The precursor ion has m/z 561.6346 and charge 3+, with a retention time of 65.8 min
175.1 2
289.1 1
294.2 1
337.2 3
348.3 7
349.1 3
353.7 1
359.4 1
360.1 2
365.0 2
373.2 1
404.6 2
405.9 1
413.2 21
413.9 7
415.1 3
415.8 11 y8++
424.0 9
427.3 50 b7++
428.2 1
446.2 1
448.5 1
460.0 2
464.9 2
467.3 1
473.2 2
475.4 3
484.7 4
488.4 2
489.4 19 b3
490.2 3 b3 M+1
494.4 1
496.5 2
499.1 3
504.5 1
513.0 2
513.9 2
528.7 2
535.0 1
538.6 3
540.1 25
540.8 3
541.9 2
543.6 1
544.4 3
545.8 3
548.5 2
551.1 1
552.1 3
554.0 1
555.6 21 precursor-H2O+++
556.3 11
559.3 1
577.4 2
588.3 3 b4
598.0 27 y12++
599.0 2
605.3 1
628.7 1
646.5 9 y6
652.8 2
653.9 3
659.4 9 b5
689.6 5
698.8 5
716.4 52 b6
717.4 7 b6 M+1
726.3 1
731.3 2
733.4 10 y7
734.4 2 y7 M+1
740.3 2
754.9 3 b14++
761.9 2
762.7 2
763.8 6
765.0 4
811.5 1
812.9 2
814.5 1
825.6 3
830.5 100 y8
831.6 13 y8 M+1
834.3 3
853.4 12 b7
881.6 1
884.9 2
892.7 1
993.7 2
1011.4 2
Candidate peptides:
* (+229.16)-GSDVAGHPSSSLALR: 99%
Modifications: a TMT 6/10/11-plex tag on the N-terminus
Calculated monoisotopic mass: 1681.8950 Da
Precursor mass error: -7.8 ppm
Intensity explained: 62%
Bonds covered: 8 of 14
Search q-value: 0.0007
Protein's organism: Sparus aurata
Precursor neutral mass: 1681.882 Da

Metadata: Sampled organism(s): Sparus aurata. Cleavage enzyme: trypsin. Fragmentation technique: CID. Fragment masses are of low resolution, good to about 0.5 m/z.